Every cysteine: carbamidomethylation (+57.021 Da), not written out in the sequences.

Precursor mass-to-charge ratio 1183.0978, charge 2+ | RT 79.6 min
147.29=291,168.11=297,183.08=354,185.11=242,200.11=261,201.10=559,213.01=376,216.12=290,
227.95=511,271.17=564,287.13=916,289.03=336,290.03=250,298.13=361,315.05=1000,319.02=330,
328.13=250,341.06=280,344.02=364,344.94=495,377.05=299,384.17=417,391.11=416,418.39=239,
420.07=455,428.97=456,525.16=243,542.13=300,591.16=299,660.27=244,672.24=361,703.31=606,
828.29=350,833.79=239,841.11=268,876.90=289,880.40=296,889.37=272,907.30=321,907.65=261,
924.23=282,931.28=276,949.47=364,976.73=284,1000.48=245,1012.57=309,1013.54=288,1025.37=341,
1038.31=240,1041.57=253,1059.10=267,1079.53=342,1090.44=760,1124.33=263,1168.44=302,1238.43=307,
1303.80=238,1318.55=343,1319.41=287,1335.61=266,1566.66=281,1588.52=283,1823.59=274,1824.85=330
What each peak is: 147.29 [y1], 907.30 [y8], 1566.66 [y14], 216.12 [b2], 315.05 [b3], 428.97 [b4], 542.13 [b5], 889.37 [y8-H2O], 1124.33 [y20-H2O 2+], 525.16 [b5-NH3], 287.13 [a3]
Proposed sequence: (carb)-GDVNIPCTYGPLQGYTQVLVK
Reliability: tentative, 40%
Observed mass: 2364.181 Da

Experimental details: Proteolysis was carried out with trypsin. For these spectra the fragmentation method was HCD. Fragment masses are of low resolution, good to about 0.5 m/z.